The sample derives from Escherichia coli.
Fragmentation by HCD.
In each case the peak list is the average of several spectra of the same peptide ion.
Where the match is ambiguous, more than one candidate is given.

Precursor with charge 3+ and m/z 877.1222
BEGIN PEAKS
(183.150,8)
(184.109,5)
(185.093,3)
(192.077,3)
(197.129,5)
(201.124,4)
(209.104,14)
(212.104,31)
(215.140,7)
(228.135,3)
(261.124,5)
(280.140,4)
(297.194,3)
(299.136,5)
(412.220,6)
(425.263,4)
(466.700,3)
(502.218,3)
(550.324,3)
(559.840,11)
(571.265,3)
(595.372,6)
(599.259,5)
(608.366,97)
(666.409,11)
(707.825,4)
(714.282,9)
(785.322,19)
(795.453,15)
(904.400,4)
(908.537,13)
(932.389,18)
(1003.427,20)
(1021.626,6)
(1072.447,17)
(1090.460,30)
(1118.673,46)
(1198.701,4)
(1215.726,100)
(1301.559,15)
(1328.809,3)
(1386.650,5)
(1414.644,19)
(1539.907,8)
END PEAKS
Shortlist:
1. AHADGFDAFASPNLPPLLEAGIHIR | almost certain, 99%
Mods: none | Molecular formula: C120H181N33O34 | Monoisotopic mass: 2628.3449 Da | Explained intensity: 94% | Bonds covered: 17 of 24 | Protein match: L-asparaginase 1 (ansA, P0A962) | Residues: 164-188 | Taxon: Escherichia coli | Stretches of unproven order: A1-H2, D4-F6, P12-N13, G21-I22, H23-R25
Fragment matches:
int. PN-CO 184.11
int. SP 185.09
b2 209.10
int. PN 212.10
int. NL 228.14
b3 280.14
int. SPN 299.14
int. SPNL 412.22
y3 425.26
b9++ 466.70
b10++ 502.22
int. PPLLE 550.32
y10++ 559.84
a6 571.27
y5 595.37
b6 599.26
y11++ 608.37
y6 666.41
b14++ 707.83
b7 714.28
b8 785.32
y7 795.45
a9 904.40
y8 908.54
b9 932.39
b10 1003.43
y9 1021.63
b11-H2O 1072.45
b11 1090.46
y10 1118.67
y11-NH3 1198.70
y11 1215.73
b13 1301.56
y12 1328.81
a14 1386.65
b14 1414.64
y14 1539.91